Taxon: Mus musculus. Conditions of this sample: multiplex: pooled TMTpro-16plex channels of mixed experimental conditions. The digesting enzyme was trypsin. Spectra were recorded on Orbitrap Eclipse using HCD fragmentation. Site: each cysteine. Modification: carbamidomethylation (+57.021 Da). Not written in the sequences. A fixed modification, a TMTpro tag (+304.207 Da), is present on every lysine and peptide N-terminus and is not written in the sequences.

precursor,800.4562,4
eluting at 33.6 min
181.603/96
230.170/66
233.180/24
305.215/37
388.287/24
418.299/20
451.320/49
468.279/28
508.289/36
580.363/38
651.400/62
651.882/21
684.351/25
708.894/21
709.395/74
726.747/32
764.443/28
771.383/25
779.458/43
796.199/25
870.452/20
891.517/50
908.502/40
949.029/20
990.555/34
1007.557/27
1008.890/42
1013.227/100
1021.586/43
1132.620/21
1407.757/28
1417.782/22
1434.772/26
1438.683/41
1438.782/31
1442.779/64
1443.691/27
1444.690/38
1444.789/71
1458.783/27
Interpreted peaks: y1+ at 451.320, y2+ at 580.363, y3+ at 651.400, y4+ at 779.458, y5+ at 908.502, y6+ at 1021.586, y10++ at 891.517, y11++ at 949.029, b1+ at 468.279, b3+ at 684.351, b4+ at 771.383, b5+ at 870.452, b6++ at 651.882, b7+ at 1417.782, b7++ at 709.395, b11+++ at 726.747, b12+++ at 764.443, precursor-NH3++++ at 796.199, cleaved tag at 305.215
Sequence: YSESVKDAQEKLEQAEK
Estimated probability: 0.99
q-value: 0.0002 | Taxon: Mus musculus